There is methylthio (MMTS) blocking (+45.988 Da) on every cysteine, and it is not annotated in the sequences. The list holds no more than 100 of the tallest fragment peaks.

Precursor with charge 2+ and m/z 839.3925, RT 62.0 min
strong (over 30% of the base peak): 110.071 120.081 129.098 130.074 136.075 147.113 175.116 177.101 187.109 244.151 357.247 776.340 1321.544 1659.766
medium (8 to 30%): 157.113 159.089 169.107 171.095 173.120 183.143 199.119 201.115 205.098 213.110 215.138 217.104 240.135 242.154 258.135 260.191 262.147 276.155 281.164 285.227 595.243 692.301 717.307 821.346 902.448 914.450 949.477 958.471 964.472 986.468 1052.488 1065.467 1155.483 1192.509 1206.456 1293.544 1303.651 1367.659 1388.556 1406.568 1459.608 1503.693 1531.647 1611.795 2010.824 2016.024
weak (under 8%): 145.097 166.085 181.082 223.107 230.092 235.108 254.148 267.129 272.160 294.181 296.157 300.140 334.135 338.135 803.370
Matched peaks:
147.11: y1
357.25: y3
692.30: y6
776.34: b6
902.45: y8
986.47: b8
1192.51: b10
1293.54: a11
1321.54: b11
1503.69: y13-H2O
1531.65: b13
ID: REECIVPICGEPLK
Conf.: probable, 90%
Elemental formula: C70H120N18O21S4
Precursor mass error: -3.2 ppm
Explained intensity: 22%
Measured neutral mass: 1676.770 Da

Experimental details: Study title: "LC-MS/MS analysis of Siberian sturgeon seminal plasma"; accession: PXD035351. Sample origin: Acipenser baerii. The sample: material: seminal plasma; treatment: LH-RH injection. Proteolysis: trypsin. The instrument used was Orbitrap Exploris 480.